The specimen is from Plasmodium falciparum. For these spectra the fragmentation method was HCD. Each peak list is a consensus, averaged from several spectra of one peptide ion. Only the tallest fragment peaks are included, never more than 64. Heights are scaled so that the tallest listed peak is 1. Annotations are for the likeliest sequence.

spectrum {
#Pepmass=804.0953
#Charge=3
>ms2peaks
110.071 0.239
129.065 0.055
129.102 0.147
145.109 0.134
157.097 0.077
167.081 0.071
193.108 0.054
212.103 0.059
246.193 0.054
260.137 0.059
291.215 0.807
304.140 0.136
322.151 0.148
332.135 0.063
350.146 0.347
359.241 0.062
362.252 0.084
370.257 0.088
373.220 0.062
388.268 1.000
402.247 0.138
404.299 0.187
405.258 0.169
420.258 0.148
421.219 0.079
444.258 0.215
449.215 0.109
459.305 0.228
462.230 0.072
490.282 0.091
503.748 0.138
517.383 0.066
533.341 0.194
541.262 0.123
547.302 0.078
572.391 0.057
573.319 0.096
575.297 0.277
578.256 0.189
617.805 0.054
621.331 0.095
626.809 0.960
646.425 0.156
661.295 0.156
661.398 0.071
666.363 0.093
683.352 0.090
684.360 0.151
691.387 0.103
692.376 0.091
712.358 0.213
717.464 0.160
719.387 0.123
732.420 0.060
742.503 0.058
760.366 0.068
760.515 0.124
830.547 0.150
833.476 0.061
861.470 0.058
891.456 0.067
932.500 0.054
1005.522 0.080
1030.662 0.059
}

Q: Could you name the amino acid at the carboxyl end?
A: Lysine, i.e. K.

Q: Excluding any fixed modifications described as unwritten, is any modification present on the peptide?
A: Yes, this peptide carries an iTRAQ 4-plex tag on the N-terminus, carbamidomethylation on C15 and an iTRAQ 4-plex tag on K19.

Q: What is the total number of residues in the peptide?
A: 19 amino acid residues.

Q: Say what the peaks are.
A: 291.215 is y(1) +K(itraq4), 388.268 is y(2) +P, 459.305 is y(3) +A, 572.391 is y(4) +I, 732.420 is y(5) +C(cam), 861.470 is y(6) +E, 932.500 is y(7) +A, 260.137 is b(1) +(itraq4)-D, 373.220 is b(2) +I, 444.258 is b(3) +A, 575.297 is b(4) +M, 712.358 is b(5) +H, 462.230 is b(7)++ +PN, 626.809 is b(10)++ +TID, 683.352 is b(11)++ +I, 370.257 is y(2)-H2O, 503.748 is b(8)-H2O++, 617.805 is b(10)-H2O++, 547.302 is a(4), 684.360 is a(5), 212.103 is int(PN), 541.262 is int(PNTID), 110.071 is immonium H, 145.109 is whole tag

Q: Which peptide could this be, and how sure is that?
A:
1) (itraq4)-DIAMHPNTIDILAEC(cam)IAPK(itraq4): firm, 99%

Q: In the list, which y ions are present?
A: y1, y2, y3, y4, y5, y6 and y7.

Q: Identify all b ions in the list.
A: b1, b2, b3, b4, b5, b7, b10 and b11.

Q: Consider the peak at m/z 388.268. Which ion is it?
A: mz=388.268; ion=y(2); description=the last 2 residues (PK), charge 1+